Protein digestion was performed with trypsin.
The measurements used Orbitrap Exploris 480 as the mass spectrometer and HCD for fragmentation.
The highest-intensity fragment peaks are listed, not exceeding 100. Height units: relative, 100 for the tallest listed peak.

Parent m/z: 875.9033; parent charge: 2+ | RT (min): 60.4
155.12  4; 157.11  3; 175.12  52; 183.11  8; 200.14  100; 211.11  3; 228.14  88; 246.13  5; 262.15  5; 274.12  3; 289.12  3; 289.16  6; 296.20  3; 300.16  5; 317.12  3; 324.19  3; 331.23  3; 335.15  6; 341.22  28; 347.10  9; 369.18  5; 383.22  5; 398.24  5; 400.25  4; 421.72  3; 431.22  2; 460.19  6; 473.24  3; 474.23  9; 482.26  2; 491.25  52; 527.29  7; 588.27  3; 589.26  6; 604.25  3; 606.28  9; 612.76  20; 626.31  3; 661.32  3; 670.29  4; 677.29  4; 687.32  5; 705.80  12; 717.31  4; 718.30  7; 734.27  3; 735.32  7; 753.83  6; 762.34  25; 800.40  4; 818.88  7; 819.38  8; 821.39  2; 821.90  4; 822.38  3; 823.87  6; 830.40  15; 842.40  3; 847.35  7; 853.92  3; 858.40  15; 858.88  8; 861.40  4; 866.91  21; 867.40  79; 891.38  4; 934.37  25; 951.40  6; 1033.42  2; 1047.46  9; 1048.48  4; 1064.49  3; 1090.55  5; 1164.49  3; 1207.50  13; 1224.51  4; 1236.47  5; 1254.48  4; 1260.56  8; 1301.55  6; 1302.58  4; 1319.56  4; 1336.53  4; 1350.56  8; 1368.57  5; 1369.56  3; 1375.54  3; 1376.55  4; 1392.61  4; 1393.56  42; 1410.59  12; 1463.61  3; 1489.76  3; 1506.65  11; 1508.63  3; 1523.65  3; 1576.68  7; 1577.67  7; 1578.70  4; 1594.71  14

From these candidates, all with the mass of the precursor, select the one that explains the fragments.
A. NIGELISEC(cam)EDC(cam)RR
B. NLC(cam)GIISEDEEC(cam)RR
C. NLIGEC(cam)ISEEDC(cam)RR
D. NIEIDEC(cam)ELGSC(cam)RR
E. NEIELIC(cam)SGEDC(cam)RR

Best fit: C

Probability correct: 99%
Explained peaks:
* 157.11 = y1-H2O
* 175.12 = y1
* 200.14 = a2
* 211.11 = b2-NH3
* 228.14 = b2
* 246.13 = internal C(cam)I-CO
* 274.12 = internal C(cam)I
* 300.16 = internal IGE
* 324.19 = b3-NH3
* 331.23 = y2
* 341.22 = b3
* 347.10 = internal GEC(cam)
* 398.24 = b4
* 460.19 = internal IGEC(cam)
* 473.24 = y3-H2O
* 474.23 = y3-NH3
* 491.25 = y3
* 527.29 = b5
* 588.27 = y4-H2O
* 589.26 = y4-NH3
* 604.25 = y9-NH3^2+
* 606.28 = y4
* 612.76 = y9^2+
* 670.29 = b6-NH3
* 677.29 = y10^2+
* 687.32 = b6
* 705.80 = y11^2+
* 717.31 = y5-H2O
* 718.30 = y5-NH3
* 735.32 = y5
* 753.83 = y12-NH3^2+
* 762.34 = y12^2+
* 800.40 = b7
* 818.88 = y13^2+
* 819.38 = y13^2+ isotope
* 847.35 = y6-NH3
* 867.40 = precursor-NH3^2+
* 934.37 = y7-NH3
* 951.40 = y7
* 1047.46 = y8-NH3
* 1064.49 = y8
* 1207.50 = y9-NH3
* 1224.51 = y9
* 1260.56 = b11
* 1336.53 = y10-NH3
* 1393.56 = y11-NH3
* 1410.59 = y11
* 1506.65 = y12-NH3
* 1523.65 = y12
* 1576.68 = b13